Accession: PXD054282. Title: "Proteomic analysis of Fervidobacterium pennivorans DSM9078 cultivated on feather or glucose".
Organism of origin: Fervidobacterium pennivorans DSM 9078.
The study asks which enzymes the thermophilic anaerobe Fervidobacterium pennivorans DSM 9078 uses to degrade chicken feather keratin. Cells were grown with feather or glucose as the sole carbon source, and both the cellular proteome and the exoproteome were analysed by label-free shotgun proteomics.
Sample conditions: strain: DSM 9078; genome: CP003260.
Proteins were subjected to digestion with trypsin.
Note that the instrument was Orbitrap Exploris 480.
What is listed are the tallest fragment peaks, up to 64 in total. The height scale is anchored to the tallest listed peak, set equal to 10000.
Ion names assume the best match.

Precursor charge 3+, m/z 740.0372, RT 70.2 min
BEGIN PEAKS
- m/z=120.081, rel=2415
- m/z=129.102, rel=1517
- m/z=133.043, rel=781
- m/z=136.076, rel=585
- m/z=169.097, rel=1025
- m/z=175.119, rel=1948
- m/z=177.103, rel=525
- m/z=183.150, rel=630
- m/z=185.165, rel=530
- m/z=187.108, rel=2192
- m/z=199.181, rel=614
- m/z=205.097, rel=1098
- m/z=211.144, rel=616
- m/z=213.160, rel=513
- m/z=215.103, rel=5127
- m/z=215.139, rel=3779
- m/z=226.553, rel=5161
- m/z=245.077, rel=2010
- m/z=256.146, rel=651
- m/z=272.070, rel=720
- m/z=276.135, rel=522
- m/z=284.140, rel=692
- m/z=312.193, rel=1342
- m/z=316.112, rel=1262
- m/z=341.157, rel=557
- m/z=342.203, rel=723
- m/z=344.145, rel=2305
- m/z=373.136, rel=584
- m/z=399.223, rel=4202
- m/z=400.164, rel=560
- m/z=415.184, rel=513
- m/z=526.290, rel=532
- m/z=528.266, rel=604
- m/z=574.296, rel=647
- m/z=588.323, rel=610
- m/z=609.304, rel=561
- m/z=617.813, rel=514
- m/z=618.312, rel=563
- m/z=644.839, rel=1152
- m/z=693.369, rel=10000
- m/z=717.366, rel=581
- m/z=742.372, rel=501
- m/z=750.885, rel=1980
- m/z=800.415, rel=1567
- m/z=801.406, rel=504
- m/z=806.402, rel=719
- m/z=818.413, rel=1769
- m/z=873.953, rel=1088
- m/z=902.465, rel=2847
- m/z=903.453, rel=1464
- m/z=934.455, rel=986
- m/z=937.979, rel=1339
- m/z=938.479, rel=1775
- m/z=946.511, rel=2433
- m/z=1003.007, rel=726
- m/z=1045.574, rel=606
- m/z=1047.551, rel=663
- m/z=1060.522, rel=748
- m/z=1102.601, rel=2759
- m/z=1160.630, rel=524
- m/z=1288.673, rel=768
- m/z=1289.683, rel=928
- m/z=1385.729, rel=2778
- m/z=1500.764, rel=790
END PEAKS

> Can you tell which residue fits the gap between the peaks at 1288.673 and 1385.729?
Peak-to-peak difference 97.056; matches proline (P), residue mass 97.053.

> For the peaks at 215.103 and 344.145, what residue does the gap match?
They sit 129.042 apart, and that matches glutamate (E) (residue mass 129.043).

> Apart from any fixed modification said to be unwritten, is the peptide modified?
The answer is no.

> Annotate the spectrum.
175.12 (y1 +R); 588.32 (y4 +IYH); 717.37 (y5 +E); 818.41 (y6 +T); 946.51 (y7 +K); 1045.57 (y8 +V); 1102.60 (y9 +G); 1288.67 (y10 +W); 644.84 (y10^2); 1385.73 (y11 +P); 693.37 (y11^2); 1500.76 (y12 +D); 750.89 (y12^2); 800.42 (y13^2 +V); 873.95 (y14^2 +F); 902.47 (y15^2 +G); 937.98 (y16^2 +A); 215.10 (b2 +VD); 344.15 (b3 +E); 415.18 (b4 +A); 742.37 (b14-H2O^2); 187.11 (a2); 177.10 (int GF-CO); 205.10 (int GF); 245.08 (int DE); 256.15 (int PW-CO); 276.14 (int AGF); 284.14 (int PW); 316.11 (int DEA); 373.14 (int DEAG); 120.08 (immonium F); 136.08 (immonium Y); 938.48 (y16^2 13C); 1289.68 (y10 13C)

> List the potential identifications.
VDEAGFVDPWGVKTEIYHR
Probability: 0.99
Could also be: none in contention